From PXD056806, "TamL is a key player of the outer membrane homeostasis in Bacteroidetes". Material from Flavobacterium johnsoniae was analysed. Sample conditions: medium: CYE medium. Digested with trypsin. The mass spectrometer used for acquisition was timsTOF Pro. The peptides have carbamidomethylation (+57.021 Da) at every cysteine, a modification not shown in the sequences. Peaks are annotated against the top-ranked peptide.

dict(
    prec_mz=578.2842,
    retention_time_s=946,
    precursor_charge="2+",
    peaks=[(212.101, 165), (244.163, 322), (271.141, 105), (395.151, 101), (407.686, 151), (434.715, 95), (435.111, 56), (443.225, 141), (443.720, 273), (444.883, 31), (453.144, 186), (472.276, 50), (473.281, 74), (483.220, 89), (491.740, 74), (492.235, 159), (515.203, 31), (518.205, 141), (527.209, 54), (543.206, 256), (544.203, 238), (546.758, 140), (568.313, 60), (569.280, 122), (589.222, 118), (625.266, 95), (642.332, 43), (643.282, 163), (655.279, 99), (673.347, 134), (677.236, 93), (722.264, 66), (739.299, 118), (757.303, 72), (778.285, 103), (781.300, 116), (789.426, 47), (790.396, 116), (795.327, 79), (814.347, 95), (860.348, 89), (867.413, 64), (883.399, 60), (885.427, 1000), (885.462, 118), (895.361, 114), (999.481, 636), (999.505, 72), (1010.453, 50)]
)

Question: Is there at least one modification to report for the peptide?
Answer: None to report.

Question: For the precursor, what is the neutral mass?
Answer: 1154.554 Da, where the mass equals 2 times (m/z − 1.00728).

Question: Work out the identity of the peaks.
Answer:
  244.163 y2
  472.276 y4
  673.347 y6
  885.427 y8
  443.225 y8(2+)
  999.481 y9
  271.141 b3
  483.220 b5
  568.313 y5-18
  867.413 y8-18
  795.327 b8-18
  569.280 parent-18(2+)
  212.101 internal NP
  543.206 internal PDSNE

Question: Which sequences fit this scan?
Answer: GVNPDSNEVPK, 99%

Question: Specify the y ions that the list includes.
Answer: y2, y4, y6, y8 and y9.

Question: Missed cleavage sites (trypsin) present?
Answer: None present.

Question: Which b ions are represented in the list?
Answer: b3 and b5.